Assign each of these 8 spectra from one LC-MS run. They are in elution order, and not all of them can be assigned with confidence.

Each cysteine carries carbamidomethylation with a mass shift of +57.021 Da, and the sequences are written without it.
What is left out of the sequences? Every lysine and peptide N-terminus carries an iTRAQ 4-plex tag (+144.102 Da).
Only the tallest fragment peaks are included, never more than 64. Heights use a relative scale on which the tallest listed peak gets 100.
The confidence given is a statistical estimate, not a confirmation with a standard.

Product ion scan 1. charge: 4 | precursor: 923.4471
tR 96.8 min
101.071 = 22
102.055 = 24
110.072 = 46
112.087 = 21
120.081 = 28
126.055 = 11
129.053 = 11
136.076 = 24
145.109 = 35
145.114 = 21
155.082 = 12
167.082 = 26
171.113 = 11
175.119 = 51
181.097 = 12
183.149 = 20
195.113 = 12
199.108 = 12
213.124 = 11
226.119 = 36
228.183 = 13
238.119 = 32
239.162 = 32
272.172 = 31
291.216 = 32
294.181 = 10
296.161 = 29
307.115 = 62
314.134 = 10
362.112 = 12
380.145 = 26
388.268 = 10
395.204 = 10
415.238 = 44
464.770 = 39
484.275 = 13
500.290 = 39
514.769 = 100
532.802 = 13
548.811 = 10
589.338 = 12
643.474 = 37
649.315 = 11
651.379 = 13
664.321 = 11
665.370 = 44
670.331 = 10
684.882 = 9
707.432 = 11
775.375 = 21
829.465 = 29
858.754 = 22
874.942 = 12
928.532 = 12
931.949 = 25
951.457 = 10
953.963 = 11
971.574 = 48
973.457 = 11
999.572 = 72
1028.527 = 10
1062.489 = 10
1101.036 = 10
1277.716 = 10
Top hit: LRGTQEVAPPTPLT[Phospho]PTSHTANTS[Phospho]PRPVSGMER at M+1 (prob. 0.35) / LRGTQEVAPPT[Phospho]PLTPTSHTANTS[Phospho]PRPVSGMER at M+1 (prob. 0.30)
Measured neutral mass: 3689.759 Da (M+1 peak)
Fragment matches (top candidate):
* 175.119 = y(1)
* 775.375 = y(7)
* 1028.527 = y(9)
* 514.769 = y(9)++
* 829.465 = b(6)
* 415.238 = b(6)++
* 928.532 = b(7)
* 464.770 = b(7)++
* 999.572 = b(8)
* 500.290 = b(8)++
* 548.811 = b(9)++
* 953.963 = y(18)-H3PO4++
* 971.574 = a(8)
* 296.161 = PPT internal
* 101.071 = Q immonium
* 102.055 = E immonium
* 110.072 = H immonium
* 112.087 = R-NH3 immonium
* 145.109 = tag ion

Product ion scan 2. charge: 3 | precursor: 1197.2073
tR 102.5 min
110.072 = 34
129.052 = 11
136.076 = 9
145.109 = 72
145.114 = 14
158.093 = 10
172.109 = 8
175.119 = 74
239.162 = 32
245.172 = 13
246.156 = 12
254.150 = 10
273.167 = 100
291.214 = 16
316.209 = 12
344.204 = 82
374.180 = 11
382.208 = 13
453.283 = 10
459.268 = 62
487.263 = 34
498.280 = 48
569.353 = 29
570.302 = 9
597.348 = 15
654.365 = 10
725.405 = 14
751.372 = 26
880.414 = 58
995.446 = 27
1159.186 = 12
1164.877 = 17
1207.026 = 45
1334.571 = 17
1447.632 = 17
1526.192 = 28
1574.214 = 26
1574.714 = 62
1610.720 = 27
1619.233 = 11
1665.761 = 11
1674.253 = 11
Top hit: QAPGVGAVGGAS[Phospho]PEREEVGAGYNSEDEYEAAAAR at M+1 (prob. 0.90)
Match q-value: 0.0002; Measured neutral mass: 3588.600 Da (M+1 peak)
Fragment matches:
* 175.119 = y(1)
* 246.156 = y(2)
* 459.268 = y(5)
* 751.372 = y(7)
* 880.414 = y(8)
* 995.446 = y(9)
* 1207.026 = y(22)++
* 273.167 = b(1)
* 344.204 = b(2)
* 498.280 = b(4)
* 597.348 = b(5)
* 654.365 = b(6)
* 725.405 = b(7)
* 158.093 = y(1)-NH3
* 570.302 = y(6)-H2O
* 1447.632 = y(29)-H3PO4++
* 1574.214 = y(32)-H3PO4++
* 245.172 = a(1)
* 316.209 = a(2)
* 569.353 = a(5)
* 254.150 = PGV internal
* 382.208 = PGVGA internal
* 136.076 = Y immonium
* 145.109 = tag ion
* 1574.714 = y(32)-H3PO4++ M+1

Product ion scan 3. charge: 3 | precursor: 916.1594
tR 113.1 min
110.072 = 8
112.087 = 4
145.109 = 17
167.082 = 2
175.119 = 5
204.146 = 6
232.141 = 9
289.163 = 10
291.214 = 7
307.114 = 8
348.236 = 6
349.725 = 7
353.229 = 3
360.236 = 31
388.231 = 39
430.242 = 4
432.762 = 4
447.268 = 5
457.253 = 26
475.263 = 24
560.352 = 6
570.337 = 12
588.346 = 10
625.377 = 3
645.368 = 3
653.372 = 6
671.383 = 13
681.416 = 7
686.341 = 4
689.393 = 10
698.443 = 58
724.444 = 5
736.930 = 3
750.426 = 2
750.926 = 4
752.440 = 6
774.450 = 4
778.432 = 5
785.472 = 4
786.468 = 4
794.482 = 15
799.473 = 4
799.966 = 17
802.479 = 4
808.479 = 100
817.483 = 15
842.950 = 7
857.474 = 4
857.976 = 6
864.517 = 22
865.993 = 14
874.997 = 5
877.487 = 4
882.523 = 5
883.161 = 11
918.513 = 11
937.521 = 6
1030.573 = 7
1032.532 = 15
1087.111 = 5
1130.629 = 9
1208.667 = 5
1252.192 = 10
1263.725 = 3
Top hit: SGVSITIDDPVRTAQVPS[Phospho]PPRGK at M+1 (prob. 0.98)
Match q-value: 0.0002; Measured neutral mass: 2745.456 Da (M+1 peak)
Fragment matches:
* 291.214 = y(1)
* 348.236 = y(2)
* 698.443 = y(5)
* 349.725 = y(5)++
* 857.474 = y(14)++
* 232.141 = b(1)
* 289.163 = b(2)
* 388.231 = b(3)
* 475.263 = b(4)
* 588.346 = b(5)
* 689.393 = b(6)
* 802.479 = b(7)
* 1032.532 = b(9)
* 842.950 = b(15)++
* 681.416 = y(5)-NH3
* 864.517 = y(7)-H3PO4
* 432.762 = y(7)-H3PO4++
* 1263.725 = y(11)-H3PO4
* 808.479 = y(14)-H3PO4++
* 865.993 = y(15)-H3PO4++
* 1030.573 = y(18)-H3PO4++
* 1087.111 = y(19)-H3PO4++
* 1130.629 = y(20)-H3PO4++
* 1208.667 = y(22)-H3PO4++
* 457.253 = b(4)-H2O
* 570.337 = b(5)-H2O
* 671.383 = b(6)-H2O
* 204.146 = a(1)
* 360.236 = a(3)
* 447.268 = a(4)
* 560.352 = a(5)
* 883.161 = precursor-H3PO4+++
* 353.229 = PVR internal
* 653.372 = PVRTAQ internal
* 112.087 = R-NH3 immonium
* 145.109 = tag ion
* 857.976 = y(14)++ M+1

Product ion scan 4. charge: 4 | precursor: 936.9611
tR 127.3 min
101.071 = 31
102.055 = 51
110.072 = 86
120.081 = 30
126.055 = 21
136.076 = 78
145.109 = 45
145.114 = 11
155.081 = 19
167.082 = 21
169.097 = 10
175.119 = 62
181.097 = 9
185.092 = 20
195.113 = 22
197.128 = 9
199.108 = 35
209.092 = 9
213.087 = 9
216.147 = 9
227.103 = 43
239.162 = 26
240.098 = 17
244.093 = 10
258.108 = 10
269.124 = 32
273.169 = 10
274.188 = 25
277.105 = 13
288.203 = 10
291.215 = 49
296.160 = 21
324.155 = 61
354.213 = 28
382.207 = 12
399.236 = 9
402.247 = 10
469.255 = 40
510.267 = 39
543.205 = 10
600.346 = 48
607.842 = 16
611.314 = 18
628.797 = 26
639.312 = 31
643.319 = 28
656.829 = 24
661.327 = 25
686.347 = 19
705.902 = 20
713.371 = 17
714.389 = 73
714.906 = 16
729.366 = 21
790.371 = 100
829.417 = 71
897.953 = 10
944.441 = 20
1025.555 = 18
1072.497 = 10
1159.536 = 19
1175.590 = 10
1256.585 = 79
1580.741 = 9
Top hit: APSS[Phospho]PRELLHITPGGGLQEPPEPSQDDNPTQVR at M+1 (prob. 0.65) / APS[Phospho]SPRELLHITPGGGLQEPPEPSQDDNPTQVR at M+1 (prob. 0.35)
Measured neutral mass: 3743.815 Da (M+1 peak)
Fragment matches (top candidate):
* 175.119 = y(1)
* 274.188 = y(2)
* 402.247 = y(3)
* 600.346 = y(5)
* 714.389 = y(6)
* 829.417 = y(7)
* 944.441 = y(8)
* 1072.497 = y(9)
* 1159.536 = y(10)
* 1256.585 = y(11)
* 628.797 = y(11)++
* 790.371 = y(14)++
* 216.147 = b(1)
* 1175.590 = b(9)
* 656.829 = b(10)++
* 713.371 = b(11)++
* 897.953 = b(16)++
* 469.255 = b(4)-H3PO4
* 607.842 = b(10)-H3PO4++
* 714.906 = b(12)-H3PO4++
* 155.081 = PG internal
* 167.082 = PS-H2O internal
* 181.097 = TP-H2O internal
* 185.092 = PS internal
* 195.113 = PP internal
* 199.108 = TP internal
* 209.092 = EP-H2O internal
* 227.103 = EP internal
* 240.098 = QE-H2O internal
* 244.093 = QD internal
* 258.108 = QE internal
* 269.124 = PGGG internal
* 324.155 = EPP internal
* 382.207 = PGGGL internal
* 399.236 = REL internal
* 510.267 = PGGGLQ internal
* 543.205 = PSQDD internal
* 101.071 = Q immonium
* 102.055 = E immonium
* 110.072 = H immonium
* 145.109 = tag ion

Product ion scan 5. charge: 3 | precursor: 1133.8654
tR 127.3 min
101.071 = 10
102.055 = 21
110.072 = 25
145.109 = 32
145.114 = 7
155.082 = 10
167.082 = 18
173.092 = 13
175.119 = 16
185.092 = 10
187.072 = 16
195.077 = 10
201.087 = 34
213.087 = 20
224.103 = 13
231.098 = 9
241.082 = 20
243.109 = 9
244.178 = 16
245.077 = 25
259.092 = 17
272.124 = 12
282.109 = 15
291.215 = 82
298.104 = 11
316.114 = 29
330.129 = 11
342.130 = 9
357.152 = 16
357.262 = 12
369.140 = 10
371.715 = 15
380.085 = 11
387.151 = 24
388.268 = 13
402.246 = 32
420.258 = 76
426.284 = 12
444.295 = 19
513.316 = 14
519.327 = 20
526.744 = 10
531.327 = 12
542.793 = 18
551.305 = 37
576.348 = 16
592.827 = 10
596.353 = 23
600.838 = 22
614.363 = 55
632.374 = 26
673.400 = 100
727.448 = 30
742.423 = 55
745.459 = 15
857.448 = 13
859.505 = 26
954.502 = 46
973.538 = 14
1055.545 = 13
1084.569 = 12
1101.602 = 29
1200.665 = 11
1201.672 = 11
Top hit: VLSSTINNQVAEADEAAEEETPDS[Phospho]PGVEK at M+2 (prob. 0.99)
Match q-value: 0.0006; Measured neutral mass: 3398.574 Da (M+2 peak)
Fragment matches:
* 291.215 = y(1)
* 420.258 = y(2)
* 519.327 = y(3)
* 576.348 = y(4)
* 673.400 = y(5)
* 526.744 = y(8)++
* 244.178 = b(1)
* 357.262 = b(2)
* 444.295 = b(3)
* 531.327 = b(4)
* 632.374 = b(5)
* 745.459 = b(6)
* 859.505 = b(7)
* 973.538 = b(8)
* 1101.602 = b(9)
* 1200.665 = b(10)
* 402.246 = y(2)-H2O
* 742.423 = y(6)-H3PO4
* 371.715 = y(6)-H3PO4++
* 857.448 = y(7)-H3PO4
* 954.502 = y(8)-H3PO4
* 1055.545 = y(9)-H3PO4
* 426.284 = b(3)-H2O
* 513.316 = b(4)-H2O
* 614.363 = b(5)-H2O
* 727.448 = b(6)-H2O
* 1084.569 = b(9)-NH3
* 155.082 = PG internal
* 173.092 = AE-CO internal
* 185.092 = PD-CO internal
* 187.072 = AD internal
* 201.087 = AE internal
* 213.087 = PD internal
* 231.098 = ET internal
* 241.082 = EE-H2O internal
* 243.109 = NQ internal
* 245.077 = DE internal
* 259.092 = EE internal
* 272.124 = AEA internal
* 298.104 = EAD-H2O internal
* 316.114 = EAD internal
* 330.129 = AEE internal
* 357.152 = NNQ internal
* 380.085 = PDS[Phospho] internal
* 387.151 = AEAD internal
* 101.071 = Q immonium
* 102.055 = E immonium
* 145.109 = tag ion
* 1201.672 = b(10) M+1

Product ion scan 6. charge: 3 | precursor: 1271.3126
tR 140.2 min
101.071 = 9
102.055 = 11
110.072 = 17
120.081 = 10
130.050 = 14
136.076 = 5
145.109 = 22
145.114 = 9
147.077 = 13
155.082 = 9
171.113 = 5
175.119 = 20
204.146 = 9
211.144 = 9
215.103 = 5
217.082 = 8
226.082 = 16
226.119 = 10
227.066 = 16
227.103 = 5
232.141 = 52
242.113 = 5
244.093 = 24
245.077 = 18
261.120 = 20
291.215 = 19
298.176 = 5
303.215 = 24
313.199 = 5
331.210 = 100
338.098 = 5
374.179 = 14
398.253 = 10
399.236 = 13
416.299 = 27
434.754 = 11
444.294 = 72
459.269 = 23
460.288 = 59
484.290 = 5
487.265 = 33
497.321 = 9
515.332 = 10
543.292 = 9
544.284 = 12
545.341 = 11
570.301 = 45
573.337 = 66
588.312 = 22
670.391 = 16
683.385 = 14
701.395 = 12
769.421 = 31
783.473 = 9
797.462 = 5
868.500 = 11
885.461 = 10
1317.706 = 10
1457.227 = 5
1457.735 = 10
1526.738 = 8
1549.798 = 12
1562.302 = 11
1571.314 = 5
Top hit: SVIEPLPVT[Phospho]PTRDVATSPISPTENNTTPPDALTR at M+1 (prob. 0.25) / SVIEPLPVTPTRDVATS[Phospho]PISPTENNTTPPDALTR at M+1 (prob. 0.25) / SVIEPLPVTPTRDVATSPIS[Phospho]PTENNTTPPDALTR at M+1 (prob. 0.20) / SVIEPLPVTPTRDVATSPISPTENNTT[Phospho]PPDALTR at M+1 (prob. 0.05)
Measured neutral mass: 3810.916 Da (M+1 peak)
Fragment matches (top candidate):
* 175.119 = y(1)
* 460.288 = y(4)
* 769.421 = y(7)
* 1526.738 = y(14)
* 232.141 = b(1)
* 331.210 = b(2)
* 444.294 = b(3)
* 573.337 = b(4)
* 670.391 = b(5)
* 783.473 = b(6)
* 313.199 = b(2)-H2O
* 204.146 = a(1)
* 303.215 = a(2)
* 416.299 = a(3)
* 545.341 = a(4)
* 171.113 = VA internal
* 211.144 = PL internal
* 215.103 = DV internal
* 226.082 = EN-H2O internal
* 227.103 = EP internal
* 244.093 = EN internal
* 298.176 = SPI internal
* 102.055 = E immonium
* 145.109 = tag ion

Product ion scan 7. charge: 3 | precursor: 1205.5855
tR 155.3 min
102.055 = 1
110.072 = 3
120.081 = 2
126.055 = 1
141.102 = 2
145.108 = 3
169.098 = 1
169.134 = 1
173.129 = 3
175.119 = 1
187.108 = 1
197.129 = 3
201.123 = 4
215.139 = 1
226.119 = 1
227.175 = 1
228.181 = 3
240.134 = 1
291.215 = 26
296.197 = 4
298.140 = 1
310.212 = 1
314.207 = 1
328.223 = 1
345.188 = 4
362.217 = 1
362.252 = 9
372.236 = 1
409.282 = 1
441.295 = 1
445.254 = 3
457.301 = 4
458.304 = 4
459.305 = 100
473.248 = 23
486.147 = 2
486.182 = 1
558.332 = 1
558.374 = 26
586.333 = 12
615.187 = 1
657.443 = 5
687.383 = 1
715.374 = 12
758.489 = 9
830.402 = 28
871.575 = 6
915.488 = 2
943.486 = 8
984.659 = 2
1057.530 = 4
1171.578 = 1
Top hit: AEQIEDINNTGTESASEEGDDS[Phospho]LLITVVPAK at M+1 (prob. 0.30) / AEQIEDINNTGTESAS[Phospho]EEGDDSLLITVVPAK at M+1 (prob. 0.20) / AEQIEDINNTGTES[Phospho]ASEEGDDSLLITVVPAK at M+1 (prob. 0.20) / AEQIEDINNT[Phospho]GTESASEEGDDSLLITVVPAK at M+1 (prob. 0.20)
Measured neutral mass: 3613.735 Da (M+1 peak)
Fragment matches (top candidate):
* 291.215 = y(1)
* 362.252 = y(2)
* 459.305 = y(3)
* 558.374 = y(4)
* 657.443 = y(5)
* 758.489 = y(6)
* 871.575 = y(7)
* 984.659 = y(8)
* 345.188 = b(2)
* 473.248 = b(3)
* 586.333 = b(4)
* 715.374 = b(5)
* 830.402 = b(6)
* 943.486 = b(7)
* 1057.530 = b(8)
* 1171.578 = b(9)
* 441.295 = y(3)-H2O
* 445.254 = a(3)
* 687.383 = a(5)
* 915.488 = a(7)
* 141.102 = PA-CO internal
* 169.098 = PA internal
* 169.134 = VP-CO internal
* 173.129 = TV-CO internal
* 197.129 = VP internal
* 201.123 = TV internal
* 215.139 = IT internal
* 227.175 = LL internal
* 296.197 = VVP internal
* 310.212 = LIT-H2O internal
* 314.207 = ITV internal
* 328.223 = LIT internal
* 102.055 = E immonium
* 145.108 = tag ion

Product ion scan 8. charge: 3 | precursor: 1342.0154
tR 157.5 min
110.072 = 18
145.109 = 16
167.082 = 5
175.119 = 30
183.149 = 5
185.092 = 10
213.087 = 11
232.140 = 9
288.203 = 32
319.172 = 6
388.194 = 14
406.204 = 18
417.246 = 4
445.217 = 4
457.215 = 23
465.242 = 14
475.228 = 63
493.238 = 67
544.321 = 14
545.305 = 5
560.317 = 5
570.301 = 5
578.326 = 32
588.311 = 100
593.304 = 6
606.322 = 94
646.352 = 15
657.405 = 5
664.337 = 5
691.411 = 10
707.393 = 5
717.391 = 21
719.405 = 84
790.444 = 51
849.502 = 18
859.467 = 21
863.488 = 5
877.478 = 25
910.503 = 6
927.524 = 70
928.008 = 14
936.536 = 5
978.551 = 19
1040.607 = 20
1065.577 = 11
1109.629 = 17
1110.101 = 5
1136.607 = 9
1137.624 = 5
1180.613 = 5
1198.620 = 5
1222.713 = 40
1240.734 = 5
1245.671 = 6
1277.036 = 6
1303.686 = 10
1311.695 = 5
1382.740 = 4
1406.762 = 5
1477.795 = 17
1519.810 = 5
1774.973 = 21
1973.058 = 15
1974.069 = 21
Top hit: SSSSLLASPSHIAAKEPT[Phospho]PSIASDIS[Phospho]LPIATQELR at M+1 (prob. 0.55) / SSSSLLASPSHIAAKEPTPS[Phospho]IASDIS[Phospho]LPIATQELR at M+1 (prob. 0.35) / SSSSLLASPSHIAAKEPTPSIAS[Phospho]DIS[Phospho]LPIATQELR at M+1 (prob. 0.05)
Measured neutral mass: 4023.024 Da (M+1 peak)
Fragment matches (top candidate):
* 175.119 = y(1)
* 288.203 = y(2)
* 417.246 = y(3)
* 545.305 = y(4)
* 646.352 = y(5)
* 717.391 = y(6)
* 927.524 = y(8)
* 1040.607 = y(9)
* 232.140 = b(1)
* 319.172 = b(2)
* 406.204 = b(3)
* 493.238 = b(4)
* 606.322 = b(5)
* 719.405 = b(6)
* 790.444 = b(7)
* 877.478 = b(8)
* 1198.620 = b(11)
* 1311.695 = b(12)
* 1382.740 = b(13)
* 863.488 = b(15)++
* 928.008 = b(16)++
* 910.503 = y(8)-NH3
* 1109.629 = y(10)-H3PO4
* 1222.713 = y(11)-H3PO4
* 388.194 = b(3)-H2O
* 475.228 = b(4)-H2O
* 588.311 = b(5)-H2O
* 859.467 = b(8)-H2O
* 1180.613 = b(11)-H2O
* 1110.101 = b(20)-H3PO4++
* 1245.671 = b(23)-H3PO4++
* 465.242 = a(4)
* 578.326 = a(5)
* 691.411 = a(6)
* 167.082 = SP-H2O internal
* 185.092 = SP internal
* 544.321 = AAKE internal
* 110.072 = H immonium
* 145.109 = tag ion

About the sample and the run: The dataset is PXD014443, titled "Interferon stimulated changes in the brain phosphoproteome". The sample under study is from Mus musculus. Protease for the digest: trypsin. Recorded on Q Exactive.